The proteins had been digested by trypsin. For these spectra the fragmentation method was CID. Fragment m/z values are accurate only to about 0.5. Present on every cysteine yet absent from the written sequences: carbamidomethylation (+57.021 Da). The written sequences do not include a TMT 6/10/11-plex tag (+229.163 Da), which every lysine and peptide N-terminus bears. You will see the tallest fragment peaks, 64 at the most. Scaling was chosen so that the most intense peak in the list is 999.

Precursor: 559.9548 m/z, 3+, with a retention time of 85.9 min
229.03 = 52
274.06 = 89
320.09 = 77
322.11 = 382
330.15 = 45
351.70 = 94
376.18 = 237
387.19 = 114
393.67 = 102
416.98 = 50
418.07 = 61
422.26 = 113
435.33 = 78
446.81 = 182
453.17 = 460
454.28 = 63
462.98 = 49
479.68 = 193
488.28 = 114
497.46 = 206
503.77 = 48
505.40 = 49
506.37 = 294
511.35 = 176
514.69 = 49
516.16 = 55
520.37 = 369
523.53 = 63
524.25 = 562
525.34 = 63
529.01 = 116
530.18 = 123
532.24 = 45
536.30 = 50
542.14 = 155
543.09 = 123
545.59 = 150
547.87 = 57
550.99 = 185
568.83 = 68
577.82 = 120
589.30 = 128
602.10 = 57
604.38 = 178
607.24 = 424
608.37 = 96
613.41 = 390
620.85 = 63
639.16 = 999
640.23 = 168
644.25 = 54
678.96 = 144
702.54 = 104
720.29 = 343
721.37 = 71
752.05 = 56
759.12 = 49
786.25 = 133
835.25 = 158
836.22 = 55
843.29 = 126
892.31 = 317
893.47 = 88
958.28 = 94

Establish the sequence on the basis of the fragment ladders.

From precursor m/z 559.9548 and charge 3+, the neutral mass comes to 1676.843 Da.

Here is the y series, read from the C-terminus and starting from water plus a proton (19.018):
y2 322.11: +303.09 = a gap that could be F + R, or M(+15.99) + R
y3 453.17: +131.06 = M
y4 524.25: +71.08 = A
y5 639.16: +114.91 = D
y6 786.25: +147.09 = F
y7 843.29: +57.04 = G
y8 958.28: +114.99 = D
Beyond the last y ion, up to the whole peptide (MH+): 719.57 = an unread stretch

b ladder as read from the N-terminus, with a proton (1.007) as the base:
b2 506.37: +505.36 = a gap that could be E + F, or E + M(+15.99), or L/I + Y, after taking off the terminal +229.16
b3 607.24: +100.87 = T
b4 720.29: +113.05 = L/I
b5 835.25: +114.96 = D
b6 892.31: +57.06 = G

From these steps alone: [gap 505.36]TLDGFDAM[gap 303.09]. Each L may be isoleucine.

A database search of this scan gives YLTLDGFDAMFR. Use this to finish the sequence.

- [TMT6plex]-YL: calculated 505.310, observed 505.36
- FR: calculated 303.170, observed 303.09
Total: 1676.844 Da calculated, 1676.843 Da from the precursor.

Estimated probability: 0.99
What each peak is: 639.16 (y5) | 524.25 (y4) | 453.17 (y3) | 607.24 (b3) | 613.41 (b9++) | 322.11 (y2) | 520.37 (b7++) | 720.29 (b4) | 892.31 (b6) | 506.37 (b2) | 479.68 (y8++) | 446.81 (b6++) | 604.38 (b9-H2O++) | 511.35 (b7-H2O++) | 640.23 (y5 13C) | 835.25 (b5) | 678.96 (b10++) | 786.25 (y6) | 589.30 (b3-H2O) | 843.29 (y7) | 577.82 (b8++ or y10-H2O++) | 488.28 (b2-H2O) | 422.26 (y7++) | 393.67 (y6++) | 608.37 (b3 13C) | 958.28 (y8) | 893.47 (b6 13C) | 320.09 (y5++) | 721.37 (b4 13C) | 568.83 (b8-H2O++) | 525.34 (y4 13C) | 454.28 (y3 13C) | 836.22 (b5 13C) | 536.30 (y9++)